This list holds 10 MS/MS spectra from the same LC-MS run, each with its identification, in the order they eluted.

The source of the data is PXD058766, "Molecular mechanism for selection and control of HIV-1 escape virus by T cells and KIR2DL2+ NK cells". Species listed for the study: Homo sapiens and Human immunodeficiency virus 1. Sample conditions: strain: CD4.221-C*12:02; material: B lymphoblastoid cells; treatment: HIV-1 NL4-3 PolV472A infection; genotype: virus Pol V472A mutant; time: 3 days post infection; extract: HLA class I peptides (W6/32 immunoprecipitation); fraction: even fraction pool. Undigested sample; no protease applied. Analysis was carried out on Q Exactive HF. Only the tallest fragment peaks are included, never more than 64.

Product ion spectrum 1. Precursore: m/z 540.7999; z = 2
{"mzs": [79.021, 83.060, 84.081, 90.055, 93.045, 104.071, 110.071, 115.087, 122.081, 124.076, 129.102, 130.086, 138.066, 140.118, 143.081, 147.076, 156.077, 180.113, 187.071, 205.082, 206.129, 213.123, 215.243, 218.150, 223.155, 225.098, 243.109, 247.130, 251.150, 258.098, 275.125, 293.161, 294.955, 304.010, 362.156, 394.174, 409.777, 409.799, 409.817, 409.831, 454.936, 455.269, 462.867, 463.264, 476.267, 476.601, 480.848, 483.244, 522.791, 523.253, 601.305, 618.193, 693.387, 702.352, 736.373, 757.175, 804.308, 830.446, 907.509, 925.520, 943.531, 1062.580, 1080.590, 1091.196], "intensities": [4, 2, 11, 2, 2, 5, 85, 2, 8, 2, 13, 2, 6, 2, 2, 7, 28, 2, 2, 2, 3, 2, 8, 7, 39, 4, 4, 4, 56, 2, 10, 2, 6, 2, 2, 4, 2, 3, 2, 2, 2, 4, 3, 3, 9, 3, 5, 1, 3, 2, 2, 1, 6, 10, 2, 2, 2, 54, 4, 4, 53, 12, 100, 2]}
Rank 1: HLKTRTTSH
Confidence in the match: 99%
Elemental formula: C45H77N17O14
Precursor mass error: +1.5 ppm
Bond coverage: 6 of 8
Precursor neutral mass: 1079.585 Da
Fragment assignments:
  1080.590 p
  110.071 imm(H)
  251.150 b2
  830.446 y7
  943.531 y8
  223.155 a2
  156.077 y1
  84.081 imm(K-NH3)
  702.352 y6
  138.066 y1-H2O
  225.098 y2-H2O
  907.509 b8-H2O
  925.520 b8
  243.109 y2
  463.264 b8 2+
  601.305 y5

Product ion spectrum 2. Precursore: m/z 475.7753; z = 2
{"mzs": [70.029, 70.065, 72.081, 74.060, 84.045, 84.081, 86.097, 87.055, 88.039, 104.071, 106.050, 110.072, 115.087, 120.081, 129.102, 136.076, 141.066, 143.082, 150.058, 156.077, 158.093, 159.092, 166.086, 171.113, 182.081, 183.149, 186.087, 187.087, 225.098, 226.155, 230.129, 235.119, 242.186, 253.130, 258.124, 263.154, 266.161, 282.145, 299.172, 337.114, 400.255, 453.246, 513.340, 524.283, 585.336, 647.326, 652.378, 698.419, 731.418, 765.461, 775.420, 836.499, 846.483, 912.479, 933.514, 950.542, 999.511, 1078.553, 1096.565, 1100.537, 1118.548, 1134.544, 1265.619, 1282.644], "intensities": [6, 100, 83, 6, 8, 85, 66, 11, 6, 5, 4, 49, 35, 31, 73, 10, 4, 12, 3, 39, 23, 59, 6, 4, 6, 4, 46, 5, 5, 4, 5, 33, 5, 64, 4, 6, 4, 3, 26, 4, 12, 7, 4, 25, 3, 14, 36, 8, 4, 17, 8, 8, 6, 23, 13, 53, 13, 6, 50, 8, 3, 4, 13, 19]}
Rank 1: NAIKASLPH
Confidence in the match: 99%
Elemental formula: C42H71N13O12
Precursor mass error: +1.6 ppm
Bond coverage: 8 of 8
Precursor neutral mass: 949.536 Da
Fragment assignments:
  70.065 imm(P)
  84.081 imm(K-NH3)
  86.097 imm(L/I)
  253.130 y2
  950.542 p
  110.072 imm(H)
  186.087 b2
  156.077 y1
  652.378 y6
  235.119 y2-H2O
  299.172 b3
  524.283 y5
  158.093 a2
  765.461 y7
  400.255 internal-IKAS
  87.055 a1
  698.419 b7
  836.499 y8
  453.246 y4
  242.186 internal-IK
  282.145 b3-NH3
  585.336 b6

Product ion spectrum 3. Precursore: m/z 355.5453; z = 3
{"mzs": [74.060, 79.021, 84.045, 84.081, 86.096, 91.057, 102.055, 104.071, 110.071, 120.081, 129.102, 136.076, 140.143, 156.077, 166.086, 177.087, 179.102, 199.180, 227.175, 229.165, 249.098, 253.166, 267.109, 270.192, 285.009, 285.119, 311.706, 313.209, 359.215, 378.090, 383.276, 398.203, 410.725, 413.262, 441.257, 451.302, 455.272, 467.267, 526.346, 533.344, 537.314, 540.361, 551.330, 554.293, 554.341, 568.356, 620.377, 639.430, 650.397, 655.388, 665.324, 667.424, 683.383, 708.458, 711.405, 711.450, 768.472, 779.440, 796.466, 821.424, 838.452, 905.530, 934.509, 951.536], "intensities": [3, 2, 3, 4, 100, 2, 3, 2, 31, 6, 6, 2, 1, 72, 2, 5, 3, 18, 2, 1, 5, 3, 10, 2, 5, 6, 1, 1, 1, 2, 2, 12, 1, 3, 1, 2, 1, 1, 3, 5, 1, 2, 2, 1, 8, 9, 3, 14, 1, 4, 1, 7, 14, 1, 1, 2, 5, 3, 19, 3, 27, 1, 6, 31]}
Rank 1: LIRQGVLEH
Confidence in the match: 99%
Elemental formula: C47H81N15O13
Precursor mass error: +0.2 ppm
Bond coverage: 8 of 8
Precursor neutral mass: 1063.614 Da
Fragment assignments:
  86.096 imm(L/I)
  156.077 y1
  951.536 y8
  110.071 imm(H)
  838.452 y7
  199.180 a2
  639.430 a6
  398.203 y3
  267.109 y2-H2O
  568.356 b5
  667.424 b6
  934.509 y8-NH3
  285.119 y2
  821.424 y7-NH3
  102.055 imm(E)
  84.045 imm(E-H2O)
  551.330 b5-NH3
  540.361 a5
  383.276 b3
  270.192 internal-IR
  227.175 b2
  455.272 internal-IRQG
  441.257 internal-RQGV
  665.324 y6-NH3
  554.293 y5
  467.267 y8-H2O 2+
  650.397 b6-NH3
  410.725 y7-H2O 2+

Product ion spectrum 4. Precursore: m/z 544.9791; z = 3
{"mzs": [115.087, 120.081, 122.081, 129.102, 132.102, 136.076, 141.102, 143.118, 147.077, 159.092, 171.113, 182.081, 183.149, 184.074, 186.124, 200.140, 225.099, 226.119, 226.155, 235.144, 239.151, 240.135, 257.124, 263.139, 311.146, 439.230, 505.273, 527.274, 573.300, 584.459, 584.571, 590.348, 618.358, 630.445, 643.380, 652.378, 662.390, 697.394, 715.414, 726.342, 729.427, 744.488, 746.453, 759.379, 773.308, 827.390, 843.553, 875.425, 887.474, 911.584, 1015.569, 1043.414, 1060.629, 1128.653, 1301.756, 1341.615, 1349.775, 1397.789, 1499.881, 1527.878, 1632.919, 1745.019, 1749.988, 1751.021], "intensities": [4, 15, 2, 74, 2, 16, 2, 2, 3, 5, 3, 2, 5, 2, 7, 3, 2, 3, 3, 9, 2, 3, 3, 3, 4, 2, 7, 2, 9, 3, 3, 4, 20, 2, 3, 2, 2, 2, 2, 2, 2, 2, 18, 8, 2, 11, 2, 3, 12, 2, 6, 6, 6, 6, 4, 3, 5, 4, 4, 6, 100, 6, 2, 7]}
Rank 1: SSRLEWKKLGRSVS
Confidence in the match: 90%
Elemental formula: C71H121N23O21
Precursor mass error: +2.9 ppm
Bond coverage: 6 of 13
Precursor neutral mass: 1631.915 Da
Fragment assignments:
  1632.919 p
  618.358 y6
  746.453 y7
  887.474 b7
  573.300 b5
  759.379 b6
  505.273 y5
  1015.569 b8
  1527.878 b13
  1060.629 y9
  1128.653 b9
  159.092 imm(W)
  1499.881 a13
  147.077 a2
  662.390 b11-H2O 2+
  729.427 y7-NH3

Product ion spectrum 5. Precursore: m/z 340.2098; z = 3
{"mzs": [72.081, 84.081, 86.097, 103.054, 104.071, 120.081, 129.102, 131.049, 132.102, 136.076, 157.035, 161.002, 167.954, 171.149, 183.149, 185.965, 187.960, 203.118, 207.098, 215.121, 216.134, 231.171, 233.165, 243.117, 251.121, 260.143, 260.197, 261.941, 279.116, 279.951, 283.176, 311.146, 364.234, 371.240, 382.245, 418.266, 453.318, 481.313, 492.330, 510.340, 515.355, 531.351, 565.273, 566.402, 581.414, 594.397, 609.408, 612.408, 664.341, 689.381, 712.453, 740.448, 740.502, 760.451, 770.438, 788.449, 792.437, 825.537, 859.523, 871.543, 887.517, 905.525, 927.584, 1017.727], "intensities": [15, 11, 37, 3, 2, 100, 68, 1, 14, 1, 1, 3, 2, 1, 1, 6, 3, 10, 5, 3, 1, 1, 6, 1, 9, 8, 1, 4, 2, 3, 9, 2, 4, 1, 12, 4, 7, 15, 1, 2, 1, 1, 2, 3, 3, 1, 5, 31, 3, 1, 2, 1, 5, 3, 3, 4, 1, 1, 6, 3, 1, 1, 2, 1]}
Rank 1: FMKPGKVVL
Confidence in the match: 99%
Elemental formula: C49H83N11O10S
Precursor mass error: +3.0 ppm
Bond coverage: 7 of 8
Precursor neutral mass: 1017.608 Da
Fragment assignments:
  120.081 imm(F)
  86.097 imm(L/I)
  612.408 y6
  72.081 imm(V)
  481.313 internal-PGKVV
  132.102 y1
  382.245 internal-PGKV
  84.081 imm(K-NH3)
  251.121 a2
  283.176 internal-KPG
  260.143 internal-MK
  859.523 a8
  740.502 y7
  788.449 b7
  770.438 b7-H2O
  760.451 a7
  871.543 y8
  279.116 b2
  689.381 b6
  515.355 y5
  231.171 y2
  887.517 b8

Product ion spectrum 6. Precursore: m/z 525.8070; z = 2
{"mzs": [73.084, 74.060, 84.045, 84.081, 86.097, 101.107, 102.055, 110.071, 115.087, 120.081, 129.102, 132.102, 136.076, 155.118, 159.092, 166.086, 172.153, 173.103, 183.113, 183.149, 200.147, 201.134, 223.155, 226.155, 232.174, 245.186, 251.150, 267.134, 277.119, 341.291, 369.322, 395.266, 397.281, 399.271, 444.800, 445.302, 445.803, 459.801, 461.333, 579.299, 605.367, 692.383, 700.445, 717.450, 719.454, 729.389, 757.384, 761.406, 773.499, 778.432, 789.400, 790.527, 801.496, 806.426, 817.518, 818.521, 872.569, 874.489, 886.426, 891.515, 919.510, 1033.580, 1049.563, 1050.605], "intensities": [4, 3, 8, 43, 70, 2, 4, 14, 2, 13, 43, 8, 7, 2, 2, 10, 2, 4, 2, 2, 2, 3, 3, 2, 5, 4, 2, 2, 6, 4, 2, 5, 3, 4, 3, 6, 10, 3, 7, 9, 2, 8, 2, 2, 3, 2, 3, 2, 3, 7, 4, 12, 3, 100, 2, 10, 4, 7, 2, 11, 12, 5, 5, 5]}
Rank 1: HIRGDINIL
Confidence in the match: 95%
Elemental formula: C46H79N15O13
Precursor mass error: +1.2 ppm
Bond coverage: 5 of 8
Precursor neutral mass: 1049.599 Da
Fragment assignments:
  806.426 b7
  86.097 imm(L/I)
  110.071 imm(H)
  919.510 b8
  891.515 a8
  579.299 b5
  132.102 y1
  692.383 b6
  778.432 a7
  1050.605 p
  789.400 b7-NH3
  245.186 y2
  223.155 a2
  251.150 b2

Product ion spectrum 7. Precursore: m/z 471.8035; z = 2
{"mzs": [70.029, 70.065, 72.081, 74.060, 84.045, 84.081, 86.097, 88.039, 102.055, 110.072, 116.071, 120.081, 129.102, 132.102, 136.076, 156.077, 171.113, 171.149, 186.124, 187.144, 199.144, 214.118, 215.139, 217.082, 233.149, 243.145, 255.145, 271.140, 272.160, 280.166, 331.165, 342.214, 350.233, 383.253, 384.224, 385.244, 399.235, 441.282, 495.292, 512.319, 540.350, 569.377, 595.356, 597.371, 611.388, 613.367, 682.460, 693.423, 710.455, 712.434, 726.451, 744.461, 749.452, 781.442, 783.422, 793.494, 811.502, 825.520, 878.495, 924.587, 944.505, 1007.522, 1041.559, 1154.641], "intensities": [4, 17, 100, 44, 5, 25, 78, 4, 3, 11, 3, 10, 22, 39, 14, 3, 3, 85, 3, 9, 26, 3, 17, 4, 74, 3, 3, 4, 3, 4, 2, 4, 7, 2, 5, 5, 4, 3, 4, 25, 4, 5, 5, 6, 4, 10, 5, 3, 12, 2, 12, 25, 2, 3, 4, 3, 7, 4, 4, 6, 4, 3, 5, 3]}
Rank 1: VVKNVGLTL
Confidence in the match: 99%
Elemental formula: C43H79N11O12
Precursor mass error: +1.6 ppm
Bond coverage: 6 of 8
Precursor neutral mass: 941.592 Da
Fragment assignments:
  72.081 imm(V)
  171.149 a2
  86.097 imm(L/I)
  233.149 y2
  74.060 imm(T)
  132.102 y1
  199.144 b2
  84.081 imm(K-NH3)
  744.461 y7
  215.139 y2-H2O
  726.451 y7-H2O
  710.455 b7
  811.502 b8
  597.371 b6
  682.460 a7
  384.224 internal-NVGL
  569.377 a6
  385.244 y4-H2O
  271.140 internal-NVG
  342.214 internal-VKN
  399.235 internal-KNVG
  540.350 b5
  825.520 y8-H2O
  214.118 internal-NV
  441.282 b4
  793.494 b8-H2O
  243.145 internal-KN
  186.124 internal-NV-CO
  272.160 internal-GLT
  693.423 b7-NH3
  171.113 internal-GL

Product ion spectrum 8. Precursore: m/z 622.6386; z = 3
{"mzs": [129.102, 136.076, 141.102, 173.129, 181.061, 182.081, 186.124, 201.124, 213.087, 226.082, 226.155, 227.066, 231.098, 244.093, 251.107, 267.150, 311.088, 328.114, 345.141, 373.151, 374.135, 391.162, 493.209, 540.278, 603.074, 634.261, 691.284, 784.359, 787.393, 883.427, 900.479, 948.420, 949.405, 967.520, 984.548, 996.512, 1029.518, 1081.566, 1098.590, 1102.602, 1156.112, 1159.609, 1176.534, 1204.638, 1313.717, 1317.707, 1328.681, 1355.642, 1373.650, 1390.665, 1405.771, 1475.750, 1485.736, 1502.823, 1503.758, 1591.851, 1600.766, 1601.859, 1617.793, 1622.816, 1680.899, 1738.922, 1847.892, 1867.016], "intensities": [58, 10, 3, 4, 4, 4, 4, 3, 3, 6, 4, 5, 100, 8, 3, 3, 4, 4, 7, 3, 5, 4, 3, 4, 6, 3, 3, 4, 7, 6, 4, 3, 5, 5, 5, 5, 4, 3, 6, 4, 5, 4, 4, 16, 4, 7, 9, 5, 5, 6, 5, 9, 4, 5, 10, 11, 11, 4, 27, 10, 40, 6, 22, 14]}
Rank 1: QDFFNGKELNKSINPD
Confidence in the match: 99%
Elemental formula: C82H124N22O28
Precursor mass error: -0.8 ppm
Bond coverage: 8 of 15
Precursor neutral mass: 1864.894 Da
Fragment assignments:
  231.098 y2
  1617.793 b14-H2O
  1622.816 y14
  1503.758 b13-H2O
  1475.750 y13
  1328.681 y12
  244.093 b2
  787.393 y7
  345.141 y3
  1390.665 b12-H2O
  226.082 b2-H2O
  949.405 b8-NH3
  374.135 b3-NH3
  227.066 b2-NH3
  391.162 b3
  900.479 y8
  1029.518 y9
  173.129 internal-SI-CO
  328.114 y3-NH3
  186.124 internal-GK
  1176.534 b10-NH3
  948.420 b8-H2O
  634.261 b5-H2O
  213.087 y2-H2O
  691.284 b6-H2O
  201.124 internal-SI
  373.151 b3-H2O

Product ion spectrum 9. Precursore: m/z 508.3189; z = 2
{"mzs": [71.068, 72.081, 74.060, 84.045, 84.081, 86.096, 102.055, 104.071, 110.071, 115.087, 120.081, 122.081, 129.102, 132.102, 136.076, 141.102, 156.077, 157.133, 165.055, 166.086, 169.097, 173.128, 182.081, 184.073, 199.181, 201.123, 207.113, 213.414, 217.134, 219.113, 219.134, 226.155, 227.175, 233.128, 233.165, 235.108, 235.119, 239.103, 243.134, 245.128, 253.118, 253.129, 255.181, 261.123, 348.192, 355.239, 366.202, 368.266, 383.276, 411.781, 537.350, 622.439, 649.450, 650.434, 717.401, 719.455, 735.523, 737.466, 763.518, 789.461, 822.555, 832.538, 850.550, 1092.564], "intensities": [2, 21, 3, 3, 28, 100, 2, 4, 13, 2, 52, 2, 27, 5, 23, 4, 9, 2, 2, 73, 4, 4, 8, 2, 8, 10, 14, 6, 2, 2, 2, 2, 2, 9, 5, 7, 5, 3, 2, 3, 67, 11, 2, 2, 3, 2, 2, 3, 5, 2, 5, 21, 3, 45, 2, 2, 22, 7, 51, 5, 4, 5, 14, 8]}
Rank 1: IIRGPILSF
Confidence in the match: 99%
Elemental formula: C49H82N12O11
Precursor mass error: +0.6 ppm
Bond coverage: 6 of 8
Precursor neutral mass: 1014.623 Da
Fragment assignments:
  86.096 imm(L/I)
  166.086 y1
  253.118 y2
  120.081 imm(F)
  763.518 b7
  650.434 b6
  735.523 a7
  622.439 a6
  850.550 b8
  201.123 internal-LS
  199.181 a2
  235.108 y2-H2O
  832.538 b8-H2O
  789.461 y7
  537.350 b5
  383.276 b3
  173.128 internal-LS-CO
  822.555 a8
  348.192 y3-H2O
  227.175 b2
  366.202 y3

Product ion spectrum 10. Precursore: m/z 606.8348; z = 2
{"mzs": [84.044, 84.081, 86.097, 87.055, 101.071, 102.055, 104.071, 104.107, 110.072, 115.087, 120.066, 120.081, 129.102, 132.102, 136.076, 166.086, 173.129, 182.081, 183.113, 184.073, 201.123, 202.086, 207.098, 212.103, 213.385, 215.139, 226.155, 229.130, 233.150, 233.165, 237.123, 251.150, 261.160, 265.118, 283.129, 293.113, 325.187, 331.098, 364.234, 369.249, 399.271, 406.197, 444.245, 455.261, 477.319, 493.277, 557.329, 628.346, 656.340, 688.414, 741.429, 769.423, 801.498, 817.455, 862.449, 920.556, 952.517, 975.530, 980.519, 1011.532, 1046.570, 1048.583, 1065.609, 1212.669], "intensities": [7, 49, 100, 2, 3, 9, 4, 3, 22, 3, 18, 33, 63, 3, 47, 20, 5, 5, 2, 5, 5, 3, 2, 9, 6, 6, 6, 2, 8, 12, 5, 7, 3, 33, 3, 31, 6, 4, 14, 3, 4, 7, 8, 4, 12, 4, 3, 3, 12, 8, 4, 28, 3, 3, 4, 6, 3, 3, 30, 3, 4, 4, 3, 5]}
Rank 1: YEILHLPNLT
Confidence in the match: 99%
Elemental formula: C57H89N13O16
Precursor mass error: +0.0 ppm
Bond coverage: 6 of 9
Precursor neutral mass: 1211.655 Da
Fragment assignments:
  86.097 imm(L/I)
  136.076 imm(Y)
  265.118 a2
  293.113 b2
  980.519 b8
  769.423 b6
  110.072 imm(H)
  120.066 y1
  364.234 internal-ILH
  477.319 internal-ILHL
  656.340 b5
  102.055 y1-H2O
  212.103 internal-PN
  233.150 y2
  444.245 y4
  84.044 imm(E-H2O)
  251.150 internal-LH
  406.197 b3
  920.556 y8
  215.139 y2-H2O
  325.187 internal-LPN
  1212.669 p
  741.429 a6
  493.277 internal-EILH
  628.346 a5
  557.329 y5
  87.055 imm(N)